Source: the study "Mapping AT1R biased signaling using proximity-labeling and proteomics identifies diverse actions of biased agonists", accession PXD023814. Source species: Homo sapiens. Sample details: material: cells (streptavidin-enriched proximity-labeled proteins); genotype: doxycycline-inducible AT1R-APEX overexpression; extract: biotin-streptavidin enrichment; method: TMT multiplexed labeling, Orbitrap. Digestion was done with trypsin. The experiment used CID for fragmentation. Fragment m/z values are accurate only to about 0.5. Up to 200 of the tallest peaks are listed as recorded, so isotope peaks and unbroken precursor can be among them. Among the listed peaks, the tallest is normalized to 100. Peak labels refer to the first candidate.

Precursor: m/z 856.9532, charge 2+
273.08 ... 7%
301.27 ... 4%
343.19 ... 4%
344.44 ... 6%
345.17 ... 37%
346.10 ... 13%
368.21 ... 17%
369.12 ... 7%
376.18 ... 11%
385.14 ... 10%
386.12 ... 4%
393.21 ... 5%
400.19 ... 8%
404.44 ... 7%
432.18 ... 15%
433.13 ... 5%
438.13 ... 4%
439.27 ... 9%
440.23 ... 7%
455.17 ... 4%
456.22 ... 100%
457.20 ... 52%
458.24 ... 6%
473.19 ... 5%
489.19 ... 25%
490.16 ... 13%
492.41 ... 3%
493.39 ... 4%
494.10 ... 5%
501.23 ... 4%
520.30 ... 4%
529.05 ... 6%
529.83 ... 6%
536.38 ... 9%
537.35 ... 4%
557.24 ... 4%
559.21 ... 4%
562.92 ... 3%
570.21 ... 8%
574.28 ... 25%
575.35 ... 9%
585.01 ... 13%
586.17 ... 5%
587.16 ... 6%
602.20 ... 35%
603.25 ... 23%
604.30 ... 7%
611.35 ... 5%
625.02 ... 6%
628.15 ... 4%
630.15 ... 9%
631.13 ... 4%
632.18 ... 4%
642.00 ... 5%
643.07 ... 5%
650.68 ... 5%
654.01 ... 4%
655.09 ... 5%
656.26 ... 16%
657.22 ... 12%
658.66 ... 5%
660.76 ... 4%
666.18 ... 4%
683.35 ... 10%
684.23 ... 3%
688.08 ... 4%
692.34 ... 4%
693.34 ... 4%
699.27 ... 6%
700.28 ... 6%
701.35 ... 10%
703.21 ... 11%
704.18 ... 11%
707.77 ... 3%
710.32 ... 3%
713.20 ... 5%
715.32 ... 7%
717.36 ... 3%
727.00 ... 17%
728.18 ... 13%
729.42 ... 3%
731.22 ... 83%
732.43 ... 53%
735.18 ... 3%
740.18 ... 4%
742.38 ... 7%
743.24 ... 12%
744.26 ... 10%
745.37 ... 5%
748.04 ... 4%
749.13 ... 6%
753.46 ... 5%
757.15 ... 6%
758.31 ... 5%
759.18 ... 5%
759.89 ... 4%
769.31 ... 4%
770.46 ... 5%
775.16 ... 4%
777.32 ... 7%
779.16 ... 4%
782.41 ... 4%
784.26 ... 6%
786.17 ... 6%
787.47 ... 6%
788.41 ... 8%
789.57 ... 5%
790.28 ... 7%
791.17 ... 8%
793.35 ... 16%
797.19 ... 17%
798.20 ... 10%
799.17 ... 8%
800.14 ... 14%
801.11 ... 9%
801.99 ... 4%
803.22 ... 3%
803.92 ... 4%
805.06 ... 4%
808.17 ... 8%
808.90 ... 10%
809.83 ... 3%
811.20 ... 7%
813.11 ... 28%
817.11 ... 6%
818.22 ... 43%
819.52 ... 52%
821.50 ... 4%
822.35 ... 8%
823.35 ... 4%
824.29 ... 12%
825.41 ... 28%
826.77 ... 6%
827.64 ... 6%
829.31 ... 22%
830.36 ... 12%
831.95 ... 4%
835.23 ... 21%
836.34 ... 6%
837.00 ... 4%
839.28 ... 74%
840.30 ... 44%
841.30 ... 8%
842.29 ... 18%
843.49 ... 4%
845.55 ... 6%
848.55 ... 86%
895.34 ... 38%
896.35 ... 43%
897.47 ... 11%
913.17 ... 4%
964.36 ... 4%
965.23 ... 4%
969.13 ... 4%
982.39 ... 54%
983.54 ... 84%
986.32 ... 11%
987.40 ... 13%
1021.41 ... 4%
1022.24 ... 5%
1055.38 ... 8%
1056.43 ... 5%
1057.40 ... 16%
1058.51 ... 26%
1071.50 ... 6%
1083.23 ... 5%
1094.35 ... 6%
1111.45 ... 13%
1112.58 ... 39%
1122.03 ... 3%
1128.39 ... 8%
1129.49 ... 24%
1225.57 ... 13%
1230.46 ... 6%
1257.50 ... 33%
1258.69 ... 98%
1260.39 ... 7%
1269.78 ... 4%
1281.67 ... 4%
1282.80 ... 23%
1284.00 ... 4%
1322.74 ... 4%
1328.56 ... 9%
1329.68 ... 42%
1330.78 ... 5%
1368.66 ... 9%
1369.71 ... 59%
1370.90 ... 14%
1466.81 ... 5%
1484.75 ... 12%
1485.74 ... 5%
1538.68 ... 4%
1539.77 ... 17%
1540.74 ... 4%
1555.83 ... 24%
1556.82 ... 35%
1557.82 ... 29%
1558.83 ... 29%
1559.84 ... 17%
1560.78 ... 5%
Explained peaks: b1+ (345.17); y3+ (385.14); y3+ M+1 (386.12); b2+ (432.18); b2+ M+1 (433.13); y4-H2O+ (438.13); y4+ (456.22); b3+ (489.19); a4+ (574.28); b4+ (602.20); y6+ (656.26); a5+ (703.21); b5-H2O+ (713.20); b5+ (731.22); a6+ (790.28); b6+ (818.22); y9+ (895.34); y10-H2O+ (964.36); y10+ (982.39); b8+ (986.32); b9+ (1057.40); y11+ (1111.45); b10+ (1128.39); b11+ (1257.50); b12+ (1328.56); y14+ (1368.66); b14+ (1538.68)
Best candidate: (+229.16)-DSGLESPAAAEAPLR (99%)
Formula: C70[13C]4H122N19[15N]O26; Mass error: -1.5 ppm; Backbone bonds with an ion: 12 of 14; Protein: Ubiquitin carboxyl-terminal hydrolase MINDY-2 (MINDY2, Q8NBR6); Protein positions: 89-103; Species: Homo sapiens; Precursor neutral mass: 1711.892 Da